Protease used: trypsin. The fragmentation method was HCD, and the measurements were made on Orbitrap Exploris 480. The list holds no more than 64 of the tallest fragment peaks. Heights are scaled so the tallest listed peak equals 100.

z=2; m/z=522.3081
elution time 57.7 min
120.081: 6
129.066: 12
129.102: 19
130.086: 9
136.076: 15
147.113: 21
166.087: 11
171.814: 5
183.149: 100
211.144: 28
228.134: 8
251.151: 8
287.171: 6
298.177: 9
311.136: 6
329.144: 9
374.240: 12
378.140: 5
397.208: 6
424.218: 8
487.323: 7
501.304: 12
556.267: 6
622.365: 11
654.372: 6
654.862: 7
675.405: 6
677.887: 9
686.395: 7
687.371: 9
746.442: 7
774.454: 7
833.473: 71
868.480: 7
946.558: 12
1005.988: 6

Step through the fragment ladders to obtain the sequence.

Charge 2+ and m/z 522.3081 put the neutral mass of the precursor at 1042.602 Da.

y series, C-terminal end first, starting from the mass of water plus a proton (19.018):
y1 147.113: +128.095 = K
y3 374.240: +227.127 = a gap that could be A + R, or L/I + N, or Q + V
y4 487.323: +113.083 = L/I
y6 675.405: +188.082 = a gap that could be S + T
y7 746.442: +71.037 = A
y8 833.473: +87.031 = S
y9 946.558: +113.085 = L/I
Last y ion to MH+: 97.05 = P

Take a proton (1.007) as the start and read the b series from the N-terminus:
b2 211.144: +210.137 = a gap that could be L/I + P
b3 298.177: +87.033 = S

Partial sequence: PLSA[gap 188.082]L[gap 227.127]K. Leu and Ile weigh the same, so both are written L.

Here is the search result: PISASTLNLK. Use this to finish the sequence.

ST accounts for the 188.082 gap (calc. 188.080).
NL accounts for the 227.127 gap (calc. 227.127).
Calculated mass 1042.602 Da; observed 1042.602 Da.

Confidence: secure
Annotation: {"y1-18": 129.102, "y1-17": 130.086, "y1": 147.113, "a2": 183.149, "b2": 211.144, "LN internal": 228.134, "b3": 298.177, "y3": 374.240, "y4": 487.323, "y6": 675.405, "y7": 746.442, "y8": 833.473, "y9": 946.558}